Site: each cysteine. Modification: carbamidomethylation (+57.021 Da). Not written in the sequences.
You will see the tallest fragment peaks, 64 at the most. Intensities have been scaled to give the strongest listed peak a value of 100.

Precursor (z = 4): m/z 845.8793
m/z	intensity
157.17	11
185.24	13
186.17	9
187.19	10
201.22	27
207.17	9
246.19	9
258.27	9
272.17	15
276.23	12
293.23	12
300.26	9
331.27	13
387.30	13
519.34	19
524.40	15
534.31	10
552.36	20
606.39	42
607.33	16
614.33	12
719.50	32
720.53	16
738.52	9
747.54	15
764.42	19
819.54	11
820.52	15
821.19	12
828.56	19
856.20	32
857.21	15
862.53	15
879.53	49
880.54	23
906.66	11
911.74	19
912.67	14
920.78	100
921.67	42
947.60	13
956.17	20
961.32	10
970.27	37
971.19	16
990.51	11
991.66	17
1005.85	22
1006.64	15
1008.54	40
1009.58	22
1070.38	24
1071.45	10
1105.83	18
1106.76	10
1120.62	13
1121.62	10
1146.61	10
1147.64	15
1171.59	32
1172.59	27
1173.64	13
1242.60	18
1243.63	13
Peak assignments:
| m/z | ion |
|---|---|
| 920.78 | b17^2 |
| 879.53 | y7 |
| 606.39 | y5 |
| 1008.54 | y8 |
| 970.27 | b18^2 |
| 1171.59 | y9 |
| 856.20 | b16^2 |
| 719.50 | y6 |
| 1172.59 | y9 M+1 |
| 1070.38 | b20^2 |
| 880.54 | y7 M+1 |
| 1005.85 | b19^2 |
| 1009.58 | y8 M+1 |
| 552.36 | b5 |
| 911.74 | b17-H2O^2 or y24^3 |
| 764.42 | b7 |
| 519.34 | y4 |
| 1105.83 | b21^2 |
| 1242.60 | y10 |
| 607.33 | y5 M+1 |
| 720.53 | y6 M+1 |
| 862.53 | y15-H2O^2 or y7-NH3 |
| 820.52 | b15^2 |
| 524.40 | a5 |
| 185.24 | b2 |
| 1243.63 | y10 M+1 |
| 1120.62 | b11 |
| 387.30 | y3-H2O or a4 |
| 276.23 | y2 |
| 990.51 | y8-H2O |
| 157.17 | a2 |
| 1121.62 | b11 M+1 |
| 258.27 | y2-H2O |
Possible identities:
* ALETHPDQGGNKEDFAEVAEAYECLSNEEK | high
Modified residues: only the fixed ones
Elemental formula: C142H214N38O56S
Precursor mass error: +2.8 ppm
Backbone bonds with an ion: 17 of 29
Measured neutral mass: 3379.488 Da
Residues whose order the peaks leave open: A1-L2, E3-H5, P6-D7, Q8-N11, K12-F15, N27-E28, E29-K30

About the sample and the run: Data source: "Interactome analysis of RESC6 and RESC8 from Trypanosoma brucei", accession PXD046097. Derived from Trypanosoma brucei. Conditions of this sample: strain: procyclic form 29-13; material: mitochondrial extract; extract: streptavidin pulldown of biotinylated proteins; genotype: RESC8-TurboID, RESC14 RNAi. Enzyme used for proteolysis: trypsin. Precursors were fragmented using HCD; instrument: Orbitrap Fusion Lumos. Fragment m/z values are accurate only to about 0.5.